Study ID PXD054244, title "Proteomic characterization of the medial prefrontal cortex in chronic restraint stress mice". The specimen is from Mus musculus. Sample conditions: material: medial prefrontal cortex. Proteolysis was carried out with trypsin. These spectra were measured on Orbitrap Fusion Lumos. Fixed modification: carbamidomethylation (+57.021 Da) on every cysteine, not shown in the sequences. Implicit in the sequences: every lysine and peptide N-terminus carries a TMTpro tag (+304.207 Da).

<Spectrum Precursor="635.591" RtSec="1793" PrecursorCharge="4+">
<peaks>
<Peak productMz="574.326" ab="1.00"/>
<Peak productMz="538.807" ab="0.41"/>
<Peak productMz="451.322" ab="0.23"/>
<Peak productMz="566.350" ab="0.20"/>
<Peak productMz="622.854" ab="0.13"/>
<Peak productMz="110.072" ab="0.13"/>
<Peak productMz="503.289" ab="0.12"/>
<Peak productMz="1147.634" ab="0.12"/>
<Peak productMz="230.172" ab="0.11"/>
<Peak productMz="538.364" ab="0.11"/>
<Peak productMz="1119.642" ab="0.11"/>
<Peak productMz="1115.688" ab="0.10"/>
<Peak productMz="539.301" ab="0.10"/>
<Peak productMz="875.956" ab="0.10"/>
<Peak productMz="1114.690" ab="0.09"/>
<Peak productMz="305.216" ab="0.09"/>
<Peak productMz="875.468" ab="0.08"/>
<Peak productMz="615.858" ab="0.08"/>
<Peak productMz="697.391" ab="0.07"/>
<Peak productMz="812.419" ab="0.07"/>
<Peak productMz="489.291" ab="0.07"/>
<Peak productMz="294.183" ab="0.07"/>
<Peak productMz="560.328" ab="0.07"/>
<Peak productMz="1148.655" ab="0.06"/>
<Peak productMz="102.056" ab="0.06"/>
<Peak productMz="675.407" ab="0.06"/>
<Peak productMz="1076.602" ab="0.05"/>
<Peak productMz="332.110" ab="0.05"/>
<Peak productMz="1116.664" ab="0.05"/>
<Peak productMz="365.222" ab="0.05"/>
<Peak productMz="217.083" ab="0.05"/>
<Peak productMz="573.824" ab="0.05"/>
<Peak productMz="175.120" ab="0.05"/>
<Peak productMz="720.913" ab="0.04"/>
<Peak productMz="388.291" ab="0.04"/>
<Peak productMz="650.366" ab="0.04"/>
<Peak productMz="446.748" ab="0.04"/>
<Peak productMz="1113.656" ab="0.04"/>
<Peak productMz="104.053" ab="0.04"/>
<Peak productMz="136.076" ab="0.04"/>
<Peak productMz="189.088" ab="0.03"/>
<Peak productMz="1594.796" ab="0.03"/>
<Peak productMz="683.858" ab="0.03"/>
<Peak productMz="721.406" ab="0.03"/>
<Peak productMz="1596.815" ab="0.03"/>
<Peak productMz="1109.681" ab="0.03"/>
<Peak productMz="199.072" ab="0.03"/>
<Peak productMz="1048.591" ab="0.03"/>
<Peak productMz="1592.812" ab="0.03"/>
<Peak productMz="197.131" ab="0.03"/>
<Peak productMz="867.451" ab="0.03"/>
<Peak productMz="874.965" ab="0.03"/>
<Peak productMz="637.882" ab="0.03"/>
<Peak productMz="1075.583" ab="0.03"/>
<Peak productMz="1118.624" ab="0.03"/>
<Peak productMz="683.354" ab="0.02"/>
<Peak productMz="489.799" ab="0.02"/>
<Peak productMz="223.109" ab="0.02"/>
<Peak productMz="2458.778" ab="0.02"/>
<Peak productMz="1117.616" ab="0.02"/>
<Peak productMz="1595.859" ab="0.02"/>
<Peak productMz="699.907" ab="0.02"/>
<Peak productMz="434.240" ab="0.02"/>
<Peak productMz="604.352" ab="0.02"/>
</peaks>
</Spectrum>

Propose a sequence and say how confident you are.
RQSESIAAPPVASEDMDK
Confidence: secure

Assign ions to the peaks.
451.322 y1 | 566.350 y2 | 697.391 y3 | 812.419 y4 | 446.748 b5++ | 503.289 b6++ | 1076.602 b7 | 538.807 b7++ | 1147.634 b8 | 574.326 b8++ | 622.854 b9++ | 720.913 b11++ | 1119.642 a8 | 189.088 internal SE-CO | 197.131 internal PV | 199.072 internal SE-H2O | 217.083 internal SE | 294.183 internal PPV | 332.110 internal SED | 365.222 internal APPV | 102.056 imm. E | 104.053 imm. M | 305.216 cleaved tag

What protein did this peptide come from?
DmX-like protein 2 (Dmxl2, Q8BPN8), residues 2392 to 2409.